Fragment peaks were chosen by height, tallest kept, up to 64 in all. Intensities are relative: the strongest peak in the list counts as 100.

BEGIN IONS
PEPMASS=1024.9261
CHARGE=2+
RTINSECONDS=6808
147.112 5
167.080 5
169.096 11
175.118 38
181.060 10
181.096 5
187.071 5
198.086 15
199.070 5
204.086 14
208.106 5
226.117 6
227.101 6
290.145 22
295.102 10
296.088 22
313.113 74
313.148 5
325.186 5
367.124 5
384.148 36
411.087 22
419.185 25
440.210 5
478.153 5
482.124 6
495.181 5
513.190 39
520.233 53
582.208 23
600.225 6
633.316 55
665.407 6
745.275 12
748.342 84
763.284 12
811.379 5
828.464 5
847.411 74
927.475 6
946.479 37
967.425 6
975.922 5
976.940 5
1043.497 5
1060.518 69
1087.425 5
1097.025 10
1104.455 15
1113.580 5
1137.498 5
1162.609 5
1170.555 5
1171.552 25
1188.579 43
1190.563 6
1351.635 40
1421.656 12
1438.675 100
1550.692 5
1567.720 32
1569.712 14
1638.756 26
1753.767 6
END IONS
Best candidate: S[Phospho]QDAESYQNVVDLTEDR
Confidence: confident, 99%
Modifications: phosphorylation on S1; Calculated mass: 2047.8372 Da; Precursor error: +0.2 ppm; Intensity explained: 80%; Backbone bonds with an ion: 15 of 16; Stretches of unproven order: S1-Q2
Peak labels: 175.118 is y1 | 187.071 is internal DA | 198.086 is b2-H3PO4 | 290.145 is y2 | 313.113 is b3-H3PO4 | 384.148 is b4-H3PO4 | 411.087 is b3 | 419.185 is y3 | 482.124 is b4 | 513.190 is b5-H3PO4 | 520.233 is y4 | 600.225 is b6-H3PO4 | 633.316 is y5 | 748.342 is y6 | 763.284 is b7-H3PO4 | 847.411 is y7 | 946.479 is y8 | 975.922 is parent-H3PO4²⁺ | 1043.497 is y9-NH3 | 1060.518 is y9 | 1104.455 is b10-H3PO4 | 1170.555 is y10-H2O | 1171.552 is y10-NH3 | 1188.579 is y10 | 1351.635 is y11 | 1421.656 is y12-NH3 | 1438.675 is y12 | 1550.692 is y13-NH3 | 1567.720 is y13 | 1638.756 is y14 | 1753.767 is y15

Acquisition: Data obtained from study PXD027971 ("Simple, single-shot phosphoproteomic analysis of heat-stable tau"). Species in the dataset: Macaca mulatta and Rattus norvegicus. The sample: material: dorsolateral prefrontal cortex; time: 25.3 years of age; age group: aged; extract: heat-stable fraction, TiO2 phosphopeptide enrichment. Proteins were digested with trypsin. Mass spectrometer used: Q Exactive.